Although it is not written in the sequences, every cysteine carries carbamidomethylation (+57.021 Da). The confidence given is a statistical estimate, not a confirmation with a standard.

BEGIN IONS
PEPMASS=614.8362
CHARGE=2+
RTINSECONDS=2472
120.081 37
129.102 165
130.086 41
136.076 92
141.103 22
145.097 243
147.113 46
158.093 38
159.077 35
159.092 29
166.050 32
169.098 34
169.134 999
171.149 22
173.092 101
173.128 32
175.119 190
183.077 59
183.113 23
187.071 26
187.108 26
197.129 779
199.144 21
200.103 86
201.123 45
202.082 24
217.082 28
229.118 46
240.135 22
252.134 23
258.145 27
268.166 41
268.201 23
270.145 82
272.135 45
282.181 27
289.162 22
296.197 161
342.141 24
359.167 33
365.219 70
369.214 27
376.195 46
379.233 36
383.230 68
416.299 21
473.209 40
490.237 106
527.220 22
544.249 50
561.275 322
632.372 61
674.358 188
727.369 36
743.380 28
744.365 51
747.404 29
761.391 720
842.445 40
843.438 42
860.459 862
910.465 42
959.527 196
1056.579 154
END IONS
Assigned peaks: 141.103 internal AP-CO, 145.097 a2, 158.093 y1-NH3, 169.098 internal AP, 169.134 internal PV-CO, 171.149 internal VV-CO, 173.092 b2, 173.128 internal SI-CO, 175.119 y1, 183.113 internal SI-H2O, 187.108 internal VS, 197.129 internal PV, 199.144 internal VV, 201.123 internal SI, 202.082 internal NS, 252.134 b3-H2O, 268.166 internal APV, 270.145 b3, 272.135 y2-NH3, 289.162 y2, 296.197 internal PVV, 359.167 y3-NH3, 369.214 b4, 376.195 y3, 383.230 internal PVVS, 473.209 y4-NH3, 490.237 y4, 544.249 y5-NH3, 561.275 y5, 674.358 y6, 743.380 y7-H2O, 744.365 y7-NH3, 761.391 y7, 842.445 y8-H2O, 843.438 y8-NH3, 860.459 y8, 959.527 y9, 1056.579 y10
Suggested sequence: TAPVVSIANSNR
Estimated confidence: 99%
Modifications: none | Elemental formula: C51H89N17O18 | Intensity explained: 84% | Protein match: Conserved domain protein (TDE_1664, Q73M46) | Position in protein: 215-226 | Taxon: Treponema denticola | Precursor neutral mass: 1227.658 Da | Stretches of unproven order: T1-A2
Probably mixed in: AQLDATDSEYDSEKLR (3+, m/z 614.29): 200.103 b2, 416.299 y3, 632.372 y5, 747.404 y6, 910.465 y7

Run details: Biological source: Treponema denticola ATCC 35405. Sample details: strain: ATCC 35405. Protein digestion was performed with trypsin. Spectra from Q Exactive, fragmentation method HCD.